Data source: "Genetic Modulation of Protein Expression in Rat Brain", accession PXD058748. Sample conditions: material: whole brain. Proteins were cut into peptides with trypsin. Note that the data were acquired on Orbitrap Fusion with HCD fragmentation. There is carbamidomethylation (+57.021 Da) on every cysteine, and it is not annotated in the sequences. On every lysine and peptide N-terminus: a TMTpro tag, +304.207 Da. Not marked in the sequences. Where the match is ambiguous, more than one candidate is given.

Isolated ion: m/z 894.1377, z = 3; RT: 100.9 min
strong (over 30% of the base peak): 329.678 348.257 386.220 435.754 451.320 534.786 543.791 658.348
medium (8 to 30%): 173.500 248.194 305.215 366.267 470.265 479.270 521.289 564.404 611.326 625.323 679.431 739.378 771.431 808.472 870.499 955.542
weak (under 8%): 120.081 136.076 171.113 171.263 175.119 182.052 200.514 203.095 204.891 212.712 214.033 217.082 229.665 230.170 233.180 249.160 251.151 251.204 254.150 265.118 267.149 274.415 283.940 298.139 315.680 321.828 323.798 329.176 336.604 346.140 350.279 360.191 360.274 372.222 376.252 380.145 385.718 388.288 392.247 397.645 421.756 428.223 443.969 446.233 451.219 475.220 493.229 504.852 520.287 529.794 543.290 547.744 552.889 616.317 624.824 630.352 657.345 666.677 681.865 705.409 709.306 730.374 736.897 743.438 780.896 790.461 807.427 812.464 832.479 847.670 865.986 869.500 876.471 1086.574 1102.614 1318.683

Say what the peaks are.
451.320 = y1, 564.404 = y2, 679.431 = y3, 808.472 = y4, 955.542 = y5, 1102.614 = y6, 1318.683 = y8, 392.247 = b1, 521.289 = b2, 658.348 = b3, 329.678 = b3 2+, 771.431 = b4, 386.220 = b4 2+, 870.499 = b5, 435.754 = b5 2+, 479.270 = b6 2+, 1086.574 = b7, 543.791 = b7 2+, 625.323 = b8 2+, 681.865 = b9 2+, 739.378 = b10 2+, 790.461 = y4-H2O, 543.290 = y6-NH3 2+, 470.265 = b6-H2O 2+, 534.786 = b7-H2O 2+, 616.317 = b8-H2O 2+, 730.374 = b10-H2O 2+, 780.896 = b11-H2O 2+, 630.352 = a3, 743.438 = a4, 217.082 = int(SE), 251.151 = int(HI), 380.145 = int(SEY), 493.229 = int(SEYI), 120.081 = immonium F, 136.076 = immonium Y, 305.215 = tag ion

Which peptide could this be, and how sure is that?
SEHIVSEYIDTFFEDLK
Assignment confidence: very high

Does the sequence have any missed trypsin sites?
Missed cleavages: none.

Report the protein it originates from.
Triple functional domain protein (Trio, F1M0Z1), residues 2069 to 2085.

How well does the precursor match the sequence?
Calc. m/z 894.1382, error -0.6 ppm.

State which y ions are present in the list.
y1, y2, y3, y4, y5, y6 and y8.